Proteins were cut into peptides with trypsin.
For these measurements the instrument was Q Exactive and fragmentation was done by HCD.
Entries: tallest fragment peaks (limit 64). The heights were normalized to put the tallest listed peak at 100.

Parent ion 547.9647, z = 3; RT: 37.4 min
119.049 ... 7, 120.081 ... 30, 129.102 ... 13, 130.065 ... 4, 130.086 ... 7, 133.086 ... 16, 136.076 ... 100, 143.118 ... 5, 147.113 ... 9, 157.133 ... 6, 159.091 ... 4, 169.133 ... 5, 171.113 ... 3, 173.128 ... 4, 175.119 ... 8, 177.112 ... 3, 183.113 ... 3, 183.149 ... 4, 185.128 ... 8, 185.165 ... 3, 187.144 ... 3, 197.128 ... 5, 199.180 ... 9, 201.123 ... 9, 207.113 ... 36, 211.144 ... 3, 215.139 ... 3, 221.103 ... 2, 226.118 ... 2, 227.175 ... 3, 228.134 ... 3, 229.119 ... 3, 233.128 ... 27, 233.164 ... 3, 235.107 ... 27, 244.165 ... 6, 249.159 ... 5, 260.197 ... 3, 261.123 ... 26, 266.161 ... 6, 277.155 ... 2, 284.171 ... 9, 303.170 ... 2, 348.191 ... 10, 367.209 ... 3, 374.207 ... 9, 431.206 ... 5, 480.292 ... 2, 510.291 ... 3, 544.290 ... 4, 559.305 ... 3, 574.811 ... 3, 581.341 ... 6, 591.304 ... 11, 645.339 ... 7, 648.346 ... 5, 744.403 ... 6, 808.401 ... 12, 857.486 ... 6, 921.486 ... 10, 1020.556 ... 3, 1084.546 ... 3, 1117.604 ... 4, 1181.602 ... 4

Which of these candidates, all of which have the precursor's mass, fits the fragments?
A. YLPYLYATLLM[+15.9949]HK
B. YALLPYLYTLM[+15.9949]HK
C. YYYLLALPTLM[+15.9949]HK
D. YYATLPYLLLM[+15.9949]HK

Best fit: B

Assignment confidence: almost certain, 99%
Peak labels: 136.076 = Y immonium, 207.113 = a2, 233.128 = internal PY-28, 235.107 = b2, 261.123 = internal PY, 129.102 = y1-18, 808.401 = y6, 591.304 = y9^2, 348.191 = b3, 921.486 = y7, 199.180 = internal LL-28, 374.207 = internal LPY, 147.113 = y1, 284.171 = y2, 185.128 = internal AL, 645.339 = y5, 130.086 = y1-17, 157.133 = internal AL-28, 744.403 = y6-64, 857.486 = y7-64, 266.161 = y2-18, 581.341 = y5-64, 249.159 = internal YL-28, 197.128 = internal TL-18, 431.206 = y3, 1117.604 = y9-64, 1181.602 = y9, 183.149 = internal LP-28, 544.290 = y4, 367.209 = y3-64, 211.144 = internal LP, 1020.556 = y8-64, 1084.546 = y8, 227.175 = internal LL, 215.139 = internal TL, 187.144 = internal TL-28, 559.305 = y9-64^2, 277.155 = internal YL, 480.292 = y4-64